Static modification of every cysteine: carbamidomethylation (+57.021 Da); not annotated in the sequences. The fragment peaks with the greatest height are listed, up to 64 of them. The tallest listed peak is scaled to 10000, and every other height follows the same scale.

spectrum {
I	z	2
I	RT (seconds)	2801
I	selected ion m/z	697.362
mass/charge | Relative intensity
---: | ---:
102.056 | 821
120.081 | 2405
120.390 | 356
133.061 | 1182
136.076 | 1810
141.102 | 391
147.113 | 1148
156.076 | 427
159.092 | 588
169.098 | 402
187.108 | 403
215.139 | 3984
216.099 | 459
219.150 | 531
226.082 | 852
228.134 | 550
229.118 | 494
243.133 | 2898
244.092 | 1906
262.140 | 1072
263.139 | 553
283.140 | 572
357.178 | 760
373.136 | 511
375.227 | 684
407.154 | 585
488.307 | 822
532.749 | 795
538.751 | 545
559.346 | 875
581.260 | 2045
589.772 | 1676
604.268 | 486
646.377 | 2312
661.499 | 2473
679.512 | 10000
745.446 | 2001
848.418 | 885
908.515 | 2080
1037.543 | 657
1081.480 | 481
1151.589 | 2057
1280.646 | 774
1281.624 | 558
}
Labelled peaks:
102.056 → imm(E)
136.076 → imm(Y)
147.113 → y1+
169.098 → VS-H2O internal
187.108 → VS internal
215.139 → a2+
216.099 → EN-CO internal
226.082 → EN-H2O internal
229.118 → LD internal
243.133 → b2+
244.092 → EN internal
262.140 → y2+
263.139 → YV internal
357.178 → b3+
373.136 → ENE internal
375.227 → y3+
407.154 → NEY internal
488.307 → y4+
559.346 → y5+
646.377 → y6+
745.446 → y7+
908.515 → y8+
1037.543 → y9+
1151.589 → y10+
1280.646 → y11+
Candidates, best first: {"IENEYVSALLDK": "almost certain"}
Matched intensity: 53%; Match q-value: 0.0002

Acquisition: Enzyme: trypsin. Note that the data were acquired on Q Exactive HF with HCD fragmentation.